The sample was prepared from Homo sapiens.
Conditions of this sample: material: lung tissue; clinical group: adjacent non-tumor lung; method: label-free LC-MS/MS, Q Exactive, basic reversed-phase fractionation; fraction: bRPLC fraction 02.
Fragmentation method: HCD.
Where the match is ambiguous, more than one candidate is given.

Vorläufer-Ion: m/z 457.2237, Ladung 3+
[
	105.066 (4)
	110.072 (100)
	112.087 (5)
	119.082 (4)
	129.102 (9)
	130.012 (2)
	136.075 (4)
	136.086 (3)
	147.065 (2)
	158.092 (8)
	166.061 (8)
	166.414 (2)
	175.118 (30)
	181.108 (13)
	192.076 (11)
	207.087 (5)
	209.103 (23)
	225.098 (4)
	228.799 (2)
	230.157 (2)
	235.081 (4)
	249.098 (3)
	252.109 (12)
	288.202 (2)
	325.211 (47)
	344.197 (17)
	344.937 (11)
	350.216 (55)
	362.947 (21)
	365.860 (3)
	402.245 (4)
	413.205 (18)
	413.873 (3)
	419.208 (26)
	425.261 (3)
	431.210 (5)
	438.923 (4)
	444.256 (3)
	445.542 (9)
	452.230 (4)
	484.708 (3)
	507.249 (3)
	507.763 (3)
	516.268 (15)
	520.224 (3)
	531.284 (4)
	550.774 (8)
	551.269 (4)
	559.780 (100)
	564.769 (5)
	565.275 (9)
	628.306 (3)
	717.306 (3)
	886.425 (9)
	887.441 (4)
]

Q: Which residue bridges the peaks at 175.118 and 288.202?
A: Peak-to-peak difference 113.084; matches leucine or isoleucine (L/I), residue mass 113.084.

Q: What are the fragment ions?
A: y1 +R 175.118 | y2 +L 288.202 | y3 +N 402.245 | y4 +E 531.284 | y5²⁺ +R 344.197 | y7²⁺ +TD 452.230 | y8²⁺ +Q 516.268 | y9²⁺ +S 559.780 | y10²⁺ +H 628.306 | y10³⁺ 419.208 | b2 +[Carbamyl]-AH 252.109 | b8²⁺ 484.708 | y1-NH3 158.092 | y9-H2O²⁺ 550.774 | y9-NH3²⁺ 551.269 | b4-H2O²⁺ 225.098 | H immonium 110.072 | R-NH3 immonium 112.087

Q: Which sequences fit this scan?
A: [Carbamyl]-AHSQTDRENLR, 99%